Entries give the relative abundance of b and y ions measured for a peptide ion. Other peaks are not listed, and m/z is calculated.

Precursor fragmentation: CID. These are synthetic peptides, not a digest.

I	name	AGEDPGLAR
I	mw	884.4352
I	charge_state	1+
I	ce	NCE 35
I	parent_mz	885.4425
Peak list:
359.240 : 1 "y3"
416.262 : 1 "y4"
513.314 : 100 "y5"
527.210 : 1 "b6"
628.341 : 2 "y6"
640.294 : 1 "b7"
711.331 : 1 "b8"
757.384 : 1 "y7"
814.405 : 1 "y8"

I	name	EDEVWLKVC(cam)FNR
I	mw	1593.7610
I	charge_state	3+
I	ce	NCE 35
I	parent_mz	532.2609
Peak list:
175.119 : 1 "y1"
218.619 : 1 "y3++"
245.077 : 1 "b2"
289.162 : 1 "y2"
298.634 : 1 "y4++"
348.168 : 3 "y5++"
374.119 : 1 "b3"
412.216 : 22 "y6++"
436.230 : 3 "y3"
450.727 : 1 "b7++"
468.758 : 45 "y7++"
473.188 : 2 "b4"
561.797 : 100 "y8++"
580.276 : 1 "b9++"
596.261 : 5 "y4"
611.332 : 9 "y9++"
653.810 : 1 "b10++"
659.267 : 1 "b5"
675.853 : 5 "y10++"
695.329 : 2 "y5"
710.832 : 1 "b11++"
733.366 : 1 "y11++"
772.351 : 1 "b6"
823.424 : 1 "y6"
900.446 : 1 "b7"
936.508 : 1 "y7"

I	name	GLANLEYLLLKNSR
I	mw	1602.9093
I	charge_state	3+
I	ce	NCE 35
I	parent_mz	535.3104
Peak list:
171.113 : 4 "b2"
175.119 : 1 "y1"
242.150 : 2 "b3"
252.648 : 1 "y4++"
262.151 : 1 "y2"
309.190 : 1 "y5++"
356.193 : 1 "b4"
365.732 : 2 "y6++"
376.194 : 1 "y3"
422.274 : 1 "y7++"
469.277 : 3 "b5"
503.806 : 10 "y8++"
504.289 : 10 "y4"
568.327 : 26 "y9++"
598.320 : 1 "b6"
614.869 : 1 "b11++"
617.373 : 1 "y5"
624.869 : 12 "y10++"
671.890 : 1 "b12++"
681.891 : 25 "y11++"
715.406 : 1 "b13++"
717.409 : 100 "y12++"
730.457 : 1 "y6"
761.383 : 1 "b7"
773.951 : 1 "y13++"
843.541 : 1 "y7"
874.467 : 1 "b8"
987.551 : 1 "b9"
1100.635 : 1 "b10"

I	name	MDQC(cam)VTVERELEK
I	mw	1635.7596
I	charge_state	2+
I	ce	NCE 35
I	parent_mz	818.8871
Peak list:
247.075 : 1 "b2"
276.155 : 3 "y2"
375.133 : 5 "b3"
389.239 : 6 "y3"
402.217 : 1 "y6++"
502.275 : 2 "y8++"
518.282 : 4 "y4"
535.164 : 6 "b4"
551.809 : 1 "y9++"
560.250 : 1 "b9++"
624.771 : 4 "b10++"
631.824 : 10 "y10++"
634.232 : 4 "b5"
674.383 : 25 "y5"
681.313 : 2 "b11++"
695.853 : 100 "y11++"
735.280 : 3 "b6"
745.834 : 4 "b12++"
753.367 : 13 "y12++"
803.426 : 21 "y6"
834.348 : 1 "b7"
902.494 : 15 "y7"
963.391 : 3 "b8"
1003.542 : 50 "y8"
1102.610 : 18 "y9"
1119.492 : 5 "b9"
1248.535 : 11 "b10"
1262.641 : 9 "y10"
1361.619 : 23 "b11"
1390.699 : 1 "y11"
1490.661 : 26 "b12"
1505.726 : 1 "y12"

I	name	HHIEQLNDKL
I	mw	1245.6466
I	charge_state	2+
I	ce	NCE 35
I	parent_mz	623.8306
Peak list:
260.197 : 10 "y2"
275.125 : 36 "b2"
323.159 : 5 "b5++"
375.224 : 5 "y3"
379.701 : 4 "b6++"
388.209 : 8 "b3"
430.230 : 1 "y7++"
486.772 : 1 "y8++"
489.267 : 11 "y4"
494.236 : 5 "b8++"
517.252 : 15 "b4"
555.301 : 100 "y9++"
558.283 : 24 "b9++"
602.351 : 6 "y5"
645.310 : 12 "b5"
730.409 : 8 "y6"
758.394 : 22 "b6"
859.452 : 21 "y7"
872.437 : 19 "b7"
972.536 : 55 "y8"
987.464 : 36 "b8"
1109.595 : 6 "y9"
1115.559 : 1 "b9"

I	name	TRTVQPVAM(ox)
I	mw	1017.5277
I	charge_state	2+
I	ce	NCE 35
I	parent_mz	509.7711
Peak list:
166.053 : 11 "y1"
229.640 : 1 "b4++"
237.090 : 25 "y2"
258.156 : 2 "b2"
293.669 : 1 "b5++"
336.159 : 1 "y3"
342.195 : 1 "b6++"
359.204 : 1 "b3"
391.730 : 2 "b7++"
427.248 : 9 "b8++"
433.212 : 100 "y4"
458.272 : 9 "b4"
459.247 : 2 "y8++"
561.270 : 7 "y5"
586.331 : 100 "b5"
660.339 : 1 "y6"
683.383 : 1 "b6"
761.386 : 4 "y7"
782.452 : 42 "b7"
853.489 : 31 "b8"
917.487 : 1 "y8"

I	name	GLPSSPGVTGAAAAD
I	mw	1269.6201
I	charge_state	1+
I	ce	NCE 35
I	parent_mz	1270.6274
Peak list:
355.198 : 1 "b4"
418.193 : 1 "y5"
442.230 : 1 "b5"
475.215 : 1 "y6"
539.282 : 1 "b6"
576.262 : 3 "y7"
596.304 : 1 "b7"
675.331 : 1 "y8"
695.372 : 3 "b8"
732.352 : 1 "y9"
796.420 : 4 "b9"
829.405 : 40 "y10"
853.441 : 2 "b10"
916.437 : 11 "y11"
924.479 : 9 "b11"
995.516 : 15 "b12"
1003.469 : 1 "y12"
1066.553 : 20 "b13"
1100.522 : 100 "y13"
1137.590 : 32 "b14"
1213.606 : 1 "y14"

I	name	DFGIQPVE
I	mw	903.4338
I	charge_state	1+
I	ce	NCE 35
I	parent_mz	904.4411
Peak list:
247.129 : 1 "y2"
263.103 : 4 "b2"
320.124 : 29 "b3"
344.182 : 31 "y3"
433.208 : 46 "b4"
472.240 : 32 "y4"
561.267 : 100 "b5"
585.324 : 2 "y5"
642.346 : 10 "y6"
658.320 : 7 "b6"
757.388 : 85 "b7"
789.414 : 3 "y7"